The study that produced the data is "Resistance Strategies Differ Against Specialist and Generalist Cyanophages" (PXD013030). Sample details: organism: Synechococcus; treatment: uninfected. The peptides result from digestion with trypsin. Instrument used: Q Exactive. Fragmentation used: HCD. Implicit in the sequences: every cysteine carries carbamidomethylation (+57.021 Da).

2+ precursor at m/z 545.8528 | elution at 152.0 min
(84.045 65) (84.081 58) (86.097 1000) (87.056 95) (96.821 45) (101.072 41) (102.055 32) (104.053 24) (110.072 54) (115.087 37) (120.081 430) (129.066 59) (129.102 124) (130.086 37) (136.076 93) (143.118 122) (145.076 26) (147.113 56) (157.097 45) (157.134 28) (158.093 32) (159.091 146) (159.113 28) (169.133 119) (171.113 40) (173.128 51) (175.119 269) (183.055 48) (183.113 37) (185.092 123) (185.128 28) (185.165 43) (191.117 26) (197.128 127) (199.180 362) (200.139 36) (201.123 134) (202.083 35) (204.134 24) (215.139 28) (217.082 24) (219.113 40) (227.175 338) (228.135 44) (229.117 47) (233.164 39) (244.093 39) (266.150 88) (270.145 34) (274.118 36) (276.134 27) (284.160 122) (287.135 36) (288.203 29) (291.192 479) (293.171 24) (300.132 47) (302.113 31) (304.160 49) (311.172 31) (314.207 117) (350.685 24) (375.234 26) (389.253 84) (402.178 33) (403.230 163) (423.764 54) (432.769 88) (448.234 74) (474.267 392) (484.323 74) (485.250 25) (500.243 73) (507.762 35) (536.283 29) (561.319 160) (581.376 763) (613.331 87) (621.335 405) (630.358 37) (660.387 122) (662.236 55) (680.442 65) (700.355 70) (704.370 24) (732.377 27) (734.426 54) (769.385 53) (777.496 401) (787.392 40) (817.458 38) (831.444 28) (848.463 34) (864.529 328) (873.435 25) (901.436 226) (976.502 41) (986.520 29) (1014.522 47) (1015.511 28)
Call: LLSPVPPVLR (prob. 0.99)
Modifications: none
Chemical formula: C52H91N13O12
Theoretical neutral mass: 1089.6910 Da
Error: +0.0 ppm
Backbone bonds with an ion: 7 of 9
Order not shown by the fragments: P7-V8
Annotation: Imm-L/I at 86.10, internal SP-CO at 157.10, y1-NH3 at 158.09, internal PV-CO at 169.13, internal LS-CO at 173.13, y1 at 175.12, internal LS-H2O at 183.11, internal SP at 185.09, internal PV at 197.13, a2 at 199.18, internal LS at 201.12, b2 at 227.18, internal SPV-H2O at 266.15, internal SPV at 284.16, y2 at 288.20, y5²⁺ at 291.19, b3 at 314.21, y7²⁺ at 389.25, y8-H2O²⁺ at 423.76, y8²⁺ at 432.77, y4 at 484.32, y5 at 581.38, y6 at 680.44, y7 at 777.50, y8 at 864.53